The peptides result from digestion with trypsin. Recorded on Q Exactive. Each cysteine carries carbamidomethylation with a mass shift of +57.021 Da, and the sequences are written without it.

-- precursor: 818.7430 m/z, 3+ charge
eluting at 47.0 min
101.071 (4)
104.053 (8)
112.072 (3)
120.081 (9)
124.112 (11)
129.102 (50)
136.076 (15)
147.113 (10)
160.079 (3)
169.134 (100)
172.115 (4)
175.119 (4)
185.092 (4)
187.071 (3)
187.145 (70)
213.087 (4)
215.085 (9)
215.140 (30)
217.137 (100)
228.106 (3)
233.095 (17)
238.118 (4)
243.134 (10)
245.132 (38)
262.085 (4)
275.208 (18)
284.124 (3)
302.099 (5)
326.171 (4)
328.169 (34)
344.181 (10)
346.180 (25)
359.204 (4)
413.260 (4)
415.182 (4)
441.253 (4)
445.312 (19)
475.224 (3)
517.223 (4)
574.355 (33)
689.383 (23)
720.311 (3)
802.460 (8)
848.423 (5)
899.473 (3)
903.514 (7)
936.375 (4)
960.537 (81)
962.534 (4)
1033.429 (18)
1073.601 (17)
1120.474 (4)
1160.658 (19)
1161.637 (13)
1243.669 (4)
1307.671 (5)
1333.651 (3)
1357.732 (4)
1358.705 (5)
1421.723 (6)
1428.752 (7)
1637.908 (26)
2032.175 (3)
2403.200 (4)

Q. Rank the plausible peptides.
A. IMTIETADSANM[+15.9949]SIGTIDEGLKK
Posterior probability: 0.99

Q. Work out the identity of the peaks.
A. 217.137 a2; 960.537 y9; 187.145 internal TI-CO; 129.102 y1-H2O; 245.132 b2; 328.169 b3-H2O; 574.355 y5; 215.140 internal TI; 346.180 b3; 689.383 y6; 445.312 y4; 1160.658 y11; 275.208 y2; 233.095 internal MT; 344.181 internal TIE; 243.134 internal IE; 147.113 y1; 215.085 internal MT-H2O; 104.053 M immonium; 802.460 y7; 903.514 y8; 1421.723 y13; 1307.671 y12; 302.099 internal DEG; 262.085 internal NM[+15.9949]; 1357.732 y13-CH4SO; 326.171 internal TIE-H2O; 441.253 b4-H2O; 415.182 internal IDEG; 187.071 internal AD; 475.224 internal MTIE

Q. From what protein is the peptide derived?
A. Flagellin (TPE_2205, S6A8Z3, Treponema pedis), residues 181 to 203.